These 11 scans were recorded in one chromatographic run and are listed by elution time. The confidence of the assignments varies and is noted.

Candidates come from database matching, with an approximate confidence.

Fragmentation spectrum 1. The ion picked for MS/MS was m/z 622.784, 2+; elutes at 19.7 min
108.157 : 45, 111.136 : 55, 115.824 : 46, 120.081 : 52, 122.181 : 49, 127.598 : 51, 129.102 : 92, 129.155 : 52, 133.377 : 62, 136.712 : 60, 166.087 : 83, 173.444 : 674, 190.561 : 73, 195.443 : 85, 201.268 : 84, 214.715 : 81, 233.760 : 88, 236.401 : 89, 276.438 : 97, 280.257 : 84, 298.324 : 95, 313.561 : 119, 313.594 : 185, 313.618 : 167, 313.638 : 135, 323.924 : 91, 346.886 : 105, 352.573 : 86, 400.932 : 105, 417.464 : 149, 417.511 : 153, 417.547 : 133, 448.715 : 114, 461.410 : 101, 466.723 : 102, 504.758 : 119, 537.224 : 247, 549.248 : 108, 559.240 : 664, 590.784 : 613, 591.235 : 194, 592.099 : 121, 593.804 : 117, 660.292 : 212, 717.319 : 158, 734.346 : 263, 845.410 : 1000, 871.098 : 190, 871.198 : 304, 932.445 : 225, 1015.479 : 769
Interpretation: AESRSEGKSM(ox)F [90%]
From protein: Surfeit locus protein 4 (SURF4, O15260)
What each peak is: 120.081 is imm(F) | 166.087 is y1 | 466.723 is b9++ | 590.784 is prec-CH4SO++ | 660.292 is b6 | 717.319 is b7 | 845.410 is b8 | 932.445 is b9 | 1015.479 is b10-CH4SO

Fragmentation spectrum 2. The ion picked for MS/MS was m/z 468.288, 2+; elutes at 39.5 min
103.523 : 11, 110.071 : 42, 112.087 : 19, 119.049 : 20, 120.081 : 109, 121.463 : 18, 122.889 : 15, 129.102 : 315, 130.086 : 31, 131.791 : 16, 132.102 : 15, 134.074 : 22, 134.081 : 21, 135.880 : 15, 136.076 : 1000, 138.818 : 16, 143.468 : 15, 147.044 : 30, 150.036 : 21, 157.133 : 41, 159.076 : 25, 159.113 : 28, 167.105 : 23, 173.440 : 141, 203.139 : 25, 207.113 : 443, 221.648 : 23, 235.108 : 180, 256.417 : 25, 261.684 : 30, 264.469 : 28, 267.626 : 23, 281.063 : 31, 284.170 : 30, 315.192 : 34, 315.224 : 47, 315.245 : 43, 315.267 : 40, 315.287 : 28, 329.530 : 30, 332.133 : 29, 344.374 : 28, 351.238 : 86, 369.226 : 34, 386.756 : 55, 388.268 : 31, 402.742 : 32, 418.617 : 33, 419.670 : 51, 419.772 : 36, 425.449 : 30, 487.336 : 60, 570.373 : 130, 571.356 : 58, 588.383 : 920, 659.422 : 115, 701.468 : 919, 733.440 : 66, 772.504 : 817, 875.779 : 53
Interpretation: YAITRKAL [95%]
From protein: E3 ubiquitin-protein ligase RNF216 (RNF216, Q9NWF9)
What each peak is: 112.087 is imm(R-NH3) | 132.102 is y1 | 136.076 is imm(Y) | 203.139 is y2 | 207.113 is a2 | 235.108 is b2 | 351.238 is y6++ | 386.756 is y7++ | 402.742 is b7++ | 487.336 is y4 | 570.373 is y5-H2O | 571.356 is y5-NH3 | 588.383 is y5 | 701.468 is y6 | 733.440 is b6 | 772.504 is y7

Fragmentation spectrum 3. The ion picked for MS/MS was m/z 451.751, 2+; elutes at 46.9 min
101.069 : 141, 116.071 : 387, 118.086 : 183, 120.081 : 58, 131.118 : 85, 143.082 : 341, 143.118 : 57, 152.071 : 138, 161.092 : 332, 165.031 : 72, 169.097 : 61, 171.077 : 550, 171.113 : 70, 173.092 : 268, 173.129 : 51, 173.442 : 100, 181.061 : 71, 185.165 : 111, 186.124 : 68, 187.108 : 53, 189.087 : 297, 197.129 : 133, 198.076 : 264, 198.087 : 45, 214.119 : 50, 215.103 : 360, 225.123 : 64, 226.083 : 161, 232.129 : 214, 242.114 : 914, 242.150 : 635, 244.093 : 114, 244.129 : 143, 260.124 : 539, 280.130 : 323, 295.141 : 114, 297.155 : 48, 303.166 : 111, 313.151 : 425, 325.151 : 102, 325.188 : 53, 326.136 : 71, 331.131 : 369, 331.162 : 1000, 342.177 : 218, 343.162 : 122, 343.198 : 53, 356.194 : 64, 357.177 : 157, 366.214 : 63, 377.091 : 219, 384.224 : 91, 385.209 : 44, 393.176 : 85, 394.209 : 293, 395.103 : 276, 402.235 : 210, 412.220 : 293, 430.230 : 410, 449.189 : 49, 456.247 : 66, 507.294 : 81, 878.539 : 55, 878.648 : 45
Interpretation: STAAVIQNV [98%]
From protein: Nuclear factor related to kappa-B-binding protein (NFRKB, Q6P4R8)
What each peak is: 118.086 is y1 | 143.082 is internal AA | 143.118 is internal AV-CO | 161.092 is a2 | 171.077 is b2-H2O | 171.113 is internal AV | 173.092 is internal TA | 189.087 is b2 | 214.119 is y2-H2O | 215.103 is y2-NH3 | 232.129 is y2 | 242.114 is b3-H2O | 242.150 is internal IQ | 244.129 is internal TAA | 260.124 is b3 | 303.166 is a4 | 313.151 is b4-H2O | 331.162 is b4 | 342.177 is y3-H2O | 343.162 is y3-NH3 | 343.198 is internal TAAV | 356.194 is internal IQN | 402.235 is a5 | 412.220 is b5-H2O | 430.230 is b5 | 456.247 is y4-NH3

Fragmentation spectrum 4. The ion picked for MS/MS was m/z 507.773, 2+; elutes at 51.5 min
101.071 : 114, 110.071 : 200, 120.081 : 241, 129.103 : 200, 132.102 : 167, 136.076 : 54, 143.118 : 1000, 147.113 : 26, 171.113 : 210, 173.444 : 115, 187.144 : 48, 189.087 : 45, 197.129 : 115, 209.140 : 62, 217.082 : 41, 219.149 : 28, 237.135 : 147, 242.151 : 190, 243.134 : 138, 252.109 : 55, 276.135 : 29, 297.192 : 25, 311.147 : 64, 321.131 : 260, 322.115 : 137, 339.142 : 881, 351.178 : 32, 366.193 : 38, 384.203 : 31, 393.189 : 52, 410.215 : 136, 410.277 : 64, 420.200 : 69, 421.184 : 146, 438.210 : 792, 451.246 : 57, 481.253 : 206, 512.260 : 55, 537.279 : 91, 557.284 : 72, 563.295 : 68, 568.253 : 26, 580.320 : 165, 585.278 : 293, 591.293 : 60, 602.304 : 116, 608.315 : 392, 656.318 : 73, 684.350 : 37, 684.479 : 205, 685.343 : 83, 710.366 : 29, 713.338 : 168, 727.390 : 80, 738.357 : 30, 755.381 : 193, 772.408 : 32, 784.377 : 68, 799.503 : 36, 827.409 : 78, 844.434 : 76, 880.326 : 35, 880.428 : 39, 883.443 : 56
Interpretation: no confident match

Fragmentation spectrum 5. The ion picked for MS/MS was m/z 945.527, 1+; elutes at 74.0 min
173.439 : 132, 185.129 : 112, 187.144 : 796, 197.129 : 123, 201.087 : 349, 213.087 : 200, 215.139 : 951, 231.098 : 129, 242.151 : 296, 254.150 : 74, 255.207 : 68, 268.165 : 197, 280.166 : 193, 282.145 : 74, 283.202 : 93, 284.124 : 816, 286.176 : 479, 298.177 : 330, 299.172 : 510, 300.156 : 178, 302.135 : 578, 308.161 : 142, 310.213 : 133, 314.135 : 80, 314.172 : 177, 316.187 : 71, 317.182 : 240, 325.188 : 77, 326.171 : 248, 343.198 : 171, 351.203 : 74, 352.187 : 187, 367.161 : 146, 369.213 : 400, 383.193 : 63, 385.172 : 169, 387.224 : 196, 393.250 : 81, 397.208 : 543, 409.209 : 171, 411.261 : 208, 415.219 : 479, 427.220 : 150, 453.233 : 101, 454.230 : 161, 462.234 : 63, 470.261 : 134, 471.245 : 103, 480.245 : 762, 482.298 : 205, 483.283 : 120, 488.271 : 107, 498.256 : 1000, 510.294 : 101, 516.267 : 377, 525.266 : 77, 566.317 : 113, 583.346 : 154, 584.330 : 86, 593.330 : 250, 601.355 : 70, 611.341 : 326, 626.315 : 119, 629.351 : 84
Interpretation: TLAETIQGL [95%]
From protein: Importin-4 (IPO4, Q8TEX9)
What each peak is: 187.144 is a2 | 215.139 is b2 | 284.124 is internal AET-H2O | 286.176 is b3 | 299.172 is y3-H2O | 302.135 is internal AET | 314.172 is internal LAE | 317.182 is y3 | 325.188 is internal TIQ-H2O | 343.198 is internal TIQ | 387.224 is a4 | 397.208 is b4-H2O | 415.219 is b4 | 488.271 is a5 | 498.256 is b5-H2O | 516.267 is b5 | 601.355 is a6 | 611.341 is b6-H2O | 629.351 is b6

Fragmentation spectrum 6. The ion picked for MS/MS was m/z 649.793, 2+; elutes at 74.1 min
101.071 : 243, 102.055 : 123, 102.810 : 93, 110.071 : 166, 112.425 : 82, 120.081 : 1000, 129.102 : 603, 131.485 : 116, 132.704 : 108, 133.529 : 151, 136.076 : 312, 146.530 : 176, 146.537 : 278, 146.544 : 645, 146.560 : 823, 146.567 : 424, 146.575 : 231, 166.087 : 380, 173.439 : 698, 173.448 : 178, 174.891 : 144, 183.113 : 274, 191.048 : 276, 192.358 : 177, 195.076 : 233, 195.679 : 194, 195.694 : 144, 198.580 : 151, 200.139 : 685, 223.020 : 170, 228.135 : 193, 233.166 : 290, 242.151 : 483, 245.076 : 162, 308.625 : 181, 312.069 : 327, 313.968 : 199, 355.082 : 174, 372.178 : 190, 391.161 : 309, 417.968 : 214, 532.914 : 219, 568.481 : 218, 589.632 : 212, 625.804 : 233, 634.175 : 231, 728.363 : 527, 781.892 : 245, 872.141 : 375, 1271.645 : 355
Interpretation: no confident match

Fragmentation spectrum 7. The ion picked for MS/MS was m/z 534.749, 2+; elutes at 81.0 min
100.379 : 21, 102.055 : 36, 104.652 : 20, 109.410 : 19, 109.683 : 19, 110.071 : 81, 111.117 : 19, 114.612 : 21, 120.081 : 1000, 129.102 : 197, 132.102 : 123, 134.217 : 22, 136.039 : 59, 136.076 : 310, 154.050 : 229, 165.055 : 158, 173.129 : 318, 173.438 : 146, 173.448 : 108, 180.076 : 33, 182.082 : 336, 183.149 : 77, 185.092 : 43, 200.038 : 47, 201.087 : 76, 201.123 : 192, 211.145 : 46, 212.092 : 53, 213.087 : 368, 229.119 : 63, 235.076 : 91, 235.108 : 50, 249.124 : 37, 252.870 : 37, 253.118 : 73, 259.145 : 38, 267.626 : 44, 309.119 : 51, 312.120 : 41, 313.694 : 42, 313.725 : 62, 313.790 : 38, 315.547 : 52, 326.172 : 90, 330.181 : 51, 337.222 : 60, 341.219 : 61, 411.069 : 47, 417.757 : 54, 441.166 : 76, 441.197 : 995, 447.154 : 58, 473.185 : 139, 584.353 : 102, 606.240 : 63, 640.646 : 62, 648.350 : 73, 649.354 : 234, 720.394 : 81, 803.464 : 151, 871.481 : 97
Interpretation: not identified

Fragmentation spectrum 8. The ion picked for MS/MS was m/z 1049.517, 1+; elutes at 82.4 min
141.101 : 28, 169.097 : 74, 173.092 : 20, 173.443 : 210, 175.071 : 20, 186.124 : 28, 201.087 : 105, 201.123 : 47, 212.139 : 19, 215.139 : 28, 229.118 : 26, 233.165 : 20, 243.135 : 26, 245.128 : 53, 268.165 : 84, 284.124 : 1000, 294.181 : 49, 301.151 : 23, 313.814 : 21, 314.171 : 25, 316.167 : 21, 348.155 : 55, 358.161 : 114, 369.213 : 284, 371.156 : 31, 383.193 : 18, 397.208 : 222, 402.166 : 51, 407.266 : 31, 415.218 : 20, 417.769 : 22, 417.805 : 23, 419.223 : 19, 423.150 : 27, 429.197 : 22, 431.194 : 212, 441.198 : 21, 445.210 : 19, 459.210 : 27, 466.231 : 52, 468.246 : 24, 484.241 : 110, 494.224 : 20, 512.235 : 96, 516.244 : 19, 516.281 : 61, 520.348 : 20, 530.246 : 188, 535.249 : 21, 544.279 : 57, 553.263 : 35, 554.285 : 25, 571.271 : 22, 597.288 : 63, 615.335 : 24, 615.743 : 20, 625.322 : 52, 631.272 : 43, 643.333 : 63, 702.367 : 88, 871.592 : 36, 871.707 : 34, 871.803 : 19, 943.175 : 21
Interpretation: AEFPADISSI [90%]
From protein: Endoplasmic reticulum membrane sensor NFE2L1 (NFE2L1, Q14494)
What each peak is: 173.092 is a2 | 201.087 is b2 | 201.123 is y2-H2O | 348.155 is b3 | 445.210 is b4 | 516.244 is b5 | 631.272 is b6 | 702.367 is y7

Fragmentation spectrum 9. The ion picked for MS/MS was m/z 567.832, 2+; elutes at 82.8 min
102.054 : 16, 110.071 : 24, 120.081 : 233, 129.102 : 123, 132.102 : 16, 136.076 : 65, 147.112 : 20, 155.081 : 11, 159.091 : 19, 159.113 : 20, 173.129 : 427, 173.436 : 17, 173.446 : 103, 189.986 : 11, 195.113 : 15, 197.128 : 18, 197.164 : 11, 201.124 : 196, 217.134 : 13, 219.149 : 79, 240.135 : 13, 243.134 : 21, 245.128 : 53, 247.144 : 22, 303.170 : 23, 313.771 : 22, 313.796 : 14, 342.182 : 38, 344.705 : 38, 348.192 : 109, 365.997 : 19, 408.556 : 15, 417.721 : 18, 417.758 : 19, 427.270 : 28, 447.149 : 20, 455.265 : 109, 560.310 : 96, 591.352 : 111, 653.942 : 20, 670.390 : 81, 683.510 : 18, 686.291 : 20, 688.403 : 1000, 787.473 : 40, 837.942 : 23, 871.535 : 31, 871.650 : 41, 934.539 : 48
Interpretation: TVFVELWLK [85%]
What each peak is: 102.054 is imm(E) | 120.081 is imm(F) | 129.102 is y1-H2O | 147.112 is y1 | 159.091 is imm(W) | 173.129 is a2 | 201.124 is b2 | 219.149 is internal VF-CO | 243.134 is internal EL | 247.144 is internal VF | 344.705 is y5++ | 348.192 is b3 | 670.390 is y5-H2O | 688.403 is y5 | 787.473 is y6 | 934.539 is y7

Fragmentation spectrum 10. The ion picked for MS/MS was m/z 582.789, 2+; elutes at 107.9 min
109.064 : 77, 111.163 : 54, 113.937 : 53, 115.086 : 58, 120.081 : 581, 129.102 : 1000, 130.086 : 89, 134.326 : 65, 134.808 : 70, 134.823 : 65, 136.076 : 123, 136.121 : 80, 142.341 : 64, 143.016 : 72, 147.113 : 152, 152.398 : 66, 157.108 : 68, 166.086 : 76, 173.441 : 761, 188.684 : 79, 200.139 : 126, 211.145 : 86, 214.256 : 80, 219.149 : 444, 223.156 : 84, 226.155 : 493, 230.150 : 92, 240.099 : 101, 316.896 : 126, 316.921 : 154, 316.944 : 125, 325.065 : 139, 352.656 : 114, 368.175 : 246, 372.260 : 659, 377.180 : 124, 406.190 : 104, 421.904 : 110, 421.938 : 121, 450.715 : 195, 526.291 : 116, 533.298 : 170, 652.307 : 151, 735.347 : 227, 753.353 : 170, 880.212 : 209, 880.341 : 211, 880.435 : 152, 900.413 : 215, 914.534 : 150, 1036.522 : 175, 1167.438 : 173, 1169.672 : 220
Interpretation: no confident match

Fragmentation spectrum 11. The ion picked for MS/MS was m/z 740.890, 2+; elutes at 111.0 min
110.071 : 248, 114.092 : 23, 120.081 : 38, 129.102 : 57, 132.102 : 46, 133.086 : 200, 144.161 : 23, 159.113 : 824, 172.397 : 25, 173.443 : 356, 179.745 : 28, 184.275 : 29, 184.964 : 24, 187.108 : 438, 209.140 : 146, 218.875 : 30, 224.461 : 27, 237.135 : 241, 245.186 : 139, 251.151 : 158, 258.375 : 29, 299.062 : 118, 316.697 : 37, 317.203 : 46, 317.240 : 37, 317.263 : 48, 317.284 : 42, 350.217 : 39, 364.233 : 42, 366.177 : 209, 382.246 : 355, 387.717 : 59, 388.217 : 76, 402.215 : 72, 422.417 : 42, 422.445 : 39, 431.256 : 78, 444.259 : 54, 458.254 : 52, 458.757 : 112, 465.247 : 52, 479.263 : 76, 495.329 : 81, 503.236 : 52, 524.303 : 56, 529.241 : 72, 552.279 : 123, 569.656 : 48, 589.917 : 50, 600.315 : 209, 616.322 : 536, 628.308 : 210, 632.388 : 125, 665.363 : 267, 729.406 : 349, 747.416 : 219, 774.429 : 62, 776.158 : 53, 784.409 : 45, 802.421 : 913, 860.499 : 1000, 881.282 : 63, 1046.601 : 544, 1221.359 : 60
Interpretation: unidentified

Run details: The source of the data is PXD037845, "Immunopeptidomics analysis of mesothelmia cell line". Sample from Homo sapiens. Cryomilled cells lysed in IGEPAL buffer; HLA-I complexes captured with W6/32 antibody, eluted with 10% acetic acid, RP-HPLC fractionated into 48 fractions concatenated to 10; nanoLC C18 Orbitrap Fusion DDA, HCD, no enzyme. Enzyme field: none; sample not digested. Instrument = Orbitrap Fusion.